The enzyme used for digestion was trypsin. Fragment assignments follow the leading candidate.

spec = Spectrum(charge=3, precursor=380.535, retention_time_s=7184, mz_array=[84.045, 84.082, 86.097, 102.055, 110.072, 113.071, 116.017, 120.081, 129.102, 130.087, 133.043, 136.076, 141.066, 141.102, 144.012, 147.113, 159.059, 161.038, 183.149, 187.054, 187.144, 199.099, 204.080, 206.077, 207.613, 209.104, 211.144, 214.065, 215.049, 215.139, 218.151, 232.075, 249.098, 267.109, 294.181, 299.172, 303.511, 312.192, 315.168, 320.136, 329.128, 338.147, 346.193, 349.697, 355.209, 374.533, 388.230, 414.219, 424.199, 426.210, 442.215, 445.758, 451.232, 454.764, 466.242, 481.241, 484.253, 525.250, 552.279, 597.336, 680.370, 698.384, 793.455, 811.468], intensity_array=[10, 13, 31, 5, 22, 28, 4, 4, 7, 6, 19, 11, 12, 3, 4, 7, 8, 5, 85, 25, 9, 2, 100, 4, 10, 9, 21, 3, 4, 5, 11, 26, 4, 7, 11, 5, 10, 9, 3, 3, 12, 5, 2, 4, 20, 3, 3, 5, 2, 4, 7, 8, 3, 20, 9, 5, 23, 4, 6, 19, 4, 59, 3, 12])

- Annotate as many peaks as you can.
  * 84.045 = Imm-E-H2O
* 84.082 = Imm-K-NH3
* 86.097 = Imm-L/I
* 102.055 = Imm-E
* 110.072 = Imm-H
* 129.102 = y1-H2O
* 130.087 = y1-NH3
* 133.043 = a1
* 147.113 = y1
* 183.149 = internal PI-CO
* 187.144 = internal IT-CO
* 204.080 = a2
* 209.104 = internal HA
* 211.144 = internal PI
* 214.065 = b2-H2O
* 215.139 = internal IT
* 218.151 = y2
* 232.075 = b2
* 249.098 = internal EH-H2O
* 267.109 = internal EH
* 294.181 = internal PIT-H2O
* 299.172 = y5²⁺
* 303.511 = y8³⁺
* 312.192 = internal PIT
* 320.136 = internal EHA-H2O
* 329.128 = b3
* 338.147 = internal EHA
* 349.697 = y6²⁺
* 355.209 = y3
* 374.533 = precursor-H2O³⁺
* 414.219 = a4
* 424.199 = b4-H2O
* 442.215 = b4
* 445.758 = y8-H2O²⁺
* 451.232 = internal LEHA
* 454.764 = y8²⁺
* 466.242 = y4-H2O
* 481.241 = internal TLEH
* 484.253 = y4
* 525.250 = b5-H2O
* 597.336 = y5
* 680.370 = y6-H2O
* 698.384 = y6
* 793.455 = y7-H2O
* 811.468 = y7

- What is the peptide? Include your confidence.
  C(cam)APITLEHAK
Probability correct: 99%